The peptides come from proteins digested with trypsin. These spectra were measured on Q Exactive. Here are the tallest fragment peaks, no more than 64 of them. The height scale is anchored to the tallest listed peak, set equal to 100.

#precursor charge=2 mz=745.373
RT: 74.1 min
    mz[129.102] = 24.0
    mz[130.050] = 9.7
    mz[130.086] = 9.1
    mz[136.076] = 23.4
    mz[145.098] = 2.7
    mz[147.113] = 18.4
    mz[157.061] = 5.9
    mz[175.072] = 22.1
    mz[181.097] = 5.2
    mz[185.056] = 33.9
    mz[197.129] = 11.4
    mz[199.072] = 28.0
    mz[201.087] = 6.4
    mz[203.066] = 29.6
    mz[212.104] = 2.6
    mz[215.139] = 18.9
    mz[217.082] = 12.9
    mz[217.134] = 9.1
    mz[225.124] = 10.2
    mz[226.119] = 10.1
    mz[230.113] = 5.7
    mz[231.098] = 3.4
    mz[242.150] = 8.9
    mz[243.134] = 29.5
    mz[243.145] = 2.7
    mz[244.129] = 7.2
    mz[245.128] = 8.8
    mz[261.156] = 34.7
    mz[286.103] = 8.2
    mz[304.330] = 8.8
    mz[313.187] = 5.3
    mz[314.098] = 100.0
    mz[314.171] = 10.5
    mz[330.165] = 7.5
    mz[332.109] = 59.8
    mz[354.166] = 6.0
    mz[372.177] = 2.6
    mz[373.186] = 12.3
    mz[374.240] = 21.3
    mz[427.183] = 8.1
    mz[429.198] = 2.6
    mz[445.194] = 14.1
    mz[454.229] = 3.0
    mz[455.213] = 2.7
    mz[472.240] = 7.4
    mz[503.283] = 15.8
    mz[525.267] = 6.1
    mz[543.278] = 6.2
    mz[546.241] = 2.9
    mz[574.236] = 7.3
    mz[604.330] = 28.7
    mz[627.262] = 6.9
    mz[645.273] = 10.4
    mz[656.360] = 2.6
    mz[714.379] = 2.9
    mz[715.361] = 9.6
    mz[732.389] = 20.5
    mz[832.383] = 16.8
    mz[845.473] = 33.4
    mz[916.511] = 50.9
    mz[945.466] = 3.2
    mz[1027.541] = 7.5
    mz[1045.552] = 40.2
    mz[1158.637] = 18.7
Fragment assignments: 147.113 is y1, 261.156 is y2, 374.240 is y3, 503.283 is y4, 604.330 is y5, 732.389 is y6, 845.473 is y7, 916.511 is y8, 1045.552 is y9, 1158.637 is y10, 203.066 is b2, 332.109 is b3, 445.194 is b4, 574.236 is b5, 645.273 is b6, 129.102 is y1-H2O, 130.086 is y1-NH3, 243.145 is y2-H2O, 244.129 is y2-NH3, 714.379 is y6-H2O, 715.361 is y6-NH3, 1027.541 is y9-H2O, 185.056 is b2-H2O, 314.098 is b3-H2O, 427.183 is b4-H2O, 627.262 is b6-H2O, 175.072 is a2, 546.241 is a5, 199.072 is int SE-H2O, 201.087 is int EA, 212.104 is int QT-H2O, 215.139 is int EL-CO, 217.082 is int SE, 225.124 is int EL-H2O, 230.113 is int QT, 231.098 is int TE, 242.150 is int LQ, 243.134 is int EL, 313.187 is int ALQ, 314.171 is int LEA, 330.165 is int SEL, 354.166 is int ELE-H2O, 372.177 is int ELE, 472.240 is int LQTE
First choice: DSELEALQTELNK
Confidence: 99%
Bond coverage: 11 of 12 | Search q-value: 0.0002 | Precursor neutral mass: 1488.731 Da | Residues the ladder does not order: D1-S2